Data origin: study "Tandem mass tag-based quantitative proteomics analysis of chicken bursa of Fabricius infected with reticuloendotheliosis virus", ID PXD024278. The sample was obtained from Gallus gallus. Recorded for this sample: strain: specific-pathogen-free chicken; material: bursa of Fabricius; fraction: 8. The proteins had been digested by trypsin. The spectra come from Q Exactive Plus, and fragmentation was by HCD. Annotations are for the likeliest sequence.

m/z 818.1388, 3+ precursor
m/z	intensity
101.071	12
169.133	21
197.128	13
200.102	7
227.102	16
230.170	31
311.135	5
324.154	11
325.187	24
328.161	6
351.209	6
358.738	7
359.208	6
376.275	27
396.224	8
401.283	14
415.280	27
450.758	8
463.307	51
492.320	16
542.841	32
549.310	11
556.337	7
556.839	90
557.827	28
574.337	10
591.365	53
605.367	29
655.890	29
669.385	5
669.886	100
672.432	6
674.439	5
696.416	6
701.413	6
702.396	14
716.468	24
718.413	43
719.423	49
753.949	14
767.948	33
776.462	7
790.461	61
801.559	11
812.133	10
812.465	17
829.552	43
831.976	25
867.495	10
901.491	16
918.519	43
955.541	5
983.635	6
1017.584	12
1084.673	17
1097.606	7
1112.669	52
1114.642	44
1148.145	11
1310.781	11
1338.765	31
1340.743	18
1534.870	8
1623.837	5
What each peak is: 376.275 = y1, 463.307 = y2, 591.365 = y3, 719.423 = y4, 790.461 = y5, 918.519 = y6, 1017.584 = y7, 1114.642 = y8, 557.827 = y8++, 1340.743 = y10, 1623.837 = y13, 716.468 = b2, 358.738 = b2++, 829.552 = b3, 415.280 = b3++, 983.635 = b5, 492.320 = b5++, 1112.669 = b6, 556.839 = b6++, 605.367 = b7++, 1338.765 = b8, 669.886 = b8++, 718.413 = b9++, 767.948 = b10++, 831.976 = b11++, 867.495 = b12++, 574.337 = y3-NH3, 701.413 = y4-H2O, 702.396 = y4-NH3, 351.209 = y4-H2O++, 901.491 = y6-NH3, 450.758 = y6-H2O++, 1097.606 = y8-NH3, 549.310 = y8-NH3++, 801.559 = a3, 1084.673 = a6, 812.133 = precursor-H2O+++, 812.465 = precursor-NH3+++, 169.133 = internal PV-CO, 197.128 = internal PV, 200.102 = internal QA, 227.102 = internal EP, 324.154 = internal PEP, 325.187 = internal PVQ, 328.161 = internal QAQ, 396.224 = internal PVQA, 101.071 = Imm-Q, 230.170 = whole tag
Best hit: [TMT6plex]-EK[TMT6plex]LPGEPEPVQAQQSK[TMT6plex], 0.99
Mods: a TMT 6/10/11-plex tag on the N-terminus, a TMT 6/10/11-plex tag on K2 and a TMT 6/10/11-plex tag on K16
Chemical formula: C100[13C]12H185N24[15N]3O33
Monoisotopic mass: 2451.3942 Da
Explained intensity: 88%
Species: Gallus gallus
Observed mass: 2451.395 Da
Residues the ladder does not order: E1-K2, P4-G5